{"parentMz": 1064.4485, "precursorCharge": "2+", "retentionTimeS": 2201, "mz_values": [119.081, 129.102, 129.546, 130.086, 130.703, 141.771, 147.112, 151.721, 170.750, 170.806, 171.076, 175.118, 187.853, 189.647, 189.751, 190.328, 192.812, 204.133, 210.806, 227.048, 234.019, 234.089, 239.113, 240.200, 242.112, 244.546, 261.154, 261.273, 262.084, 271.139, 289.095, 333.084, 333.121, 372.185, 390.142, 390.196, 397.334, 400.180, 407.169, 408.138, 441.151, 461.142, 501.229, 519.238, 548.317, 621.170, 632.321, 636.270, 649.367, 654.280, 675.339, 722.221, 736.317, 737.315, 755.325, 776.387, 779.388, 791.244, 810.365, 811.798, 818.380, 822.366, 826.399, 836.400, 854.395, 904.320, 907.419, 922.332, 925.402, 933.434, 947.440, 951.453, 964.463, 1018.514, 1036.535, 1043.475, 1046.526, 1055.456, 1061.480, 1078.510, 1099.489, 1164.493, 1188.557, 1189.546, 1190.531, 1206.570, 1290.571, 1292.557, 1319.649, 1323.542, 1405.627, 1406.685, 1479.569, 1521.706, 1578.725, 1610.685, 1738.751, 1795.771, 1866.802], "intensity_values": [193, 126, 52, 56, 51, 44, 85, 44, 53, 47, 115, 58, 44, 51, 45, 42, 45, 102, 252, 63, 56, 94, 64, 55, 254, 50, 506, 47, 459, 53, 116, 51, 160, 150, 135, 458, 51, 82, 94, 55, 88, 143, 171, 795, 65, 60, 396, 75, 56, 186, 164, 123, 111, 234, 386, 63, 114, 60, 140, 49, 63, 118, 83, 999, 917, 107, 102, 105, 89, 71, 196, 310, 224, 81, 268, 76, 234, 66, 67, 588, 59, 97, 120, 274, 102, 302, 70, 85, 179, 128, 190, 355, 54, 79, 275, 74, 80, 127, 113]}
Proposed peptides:
#1 TC(cam)AGC(cam)GDSLQNQGFIEEGGK (99%)
Modifications: carbamidomethylation on C2 and carbamidomethylation on C5
Elemental formula: C85H134N26O34S2
Precursor error: -8.1 ppm
Explained intensity: 48%
Backbone bonds with an ion: 17 of 19
Measured neutral mass: 2126.882 Da
Fragment assignments: 129.102 [y1-H2O] | 130.086 [y1-NH3] | 147.112 [y1] | 204.133 [y2] | 234.089 [a2] | 261.154 [y3] | 262.084 [b2] | 289.095 [int(C(cam)AG)] | 333.084 [int(C(cam)GD)] | 333.121 [b3] | 372.185 [y4-H2O] | 390.142 [b4] | 390.196 [y4] | 501.229 [y5-H2O] | 519.238 [y5] | 632.321 [y6] | 722.221 [b7] | 779.388 [y7] | 791.244 [b8-H2O] | 904.320 [b9-H2O] | 922.332 [b9] | 925.402 [y18-NH3++] | 947.440 [y9-NH3] | 964.463 [y9] | 1055.456 [p-H2O++] | 1061.480 [y10-NH3] | 1078.510 [y10] | 1188.557 [y11-H2O] | 1189.546 [y11-NH3] | 1206.570 [y11] | 1319.649 [y12] | 1406.685 [y13] | 1521.706 [y14] | 1578.725 [y15] | 1738.751 [y16] | 1795.771 [y17] | 1866.802 [y18]

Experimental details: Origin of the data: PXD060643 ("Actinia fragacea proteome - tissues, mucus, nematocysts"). This sample is of Actinia fragacea origin. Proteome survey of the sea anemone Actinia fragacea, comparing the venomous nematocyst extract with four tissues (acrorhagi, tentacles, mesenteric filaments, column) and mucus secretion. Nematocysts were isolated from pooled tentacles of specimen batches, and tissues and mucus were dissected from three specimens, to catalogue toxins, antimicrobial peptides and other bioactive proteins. Experimental condition: extract: SDT buffer protein extract, trypsin digest. Proteolysis was carried out with trypsin. The instrument in this experiment was Q Exactive HF; ions were fragmented by HCD.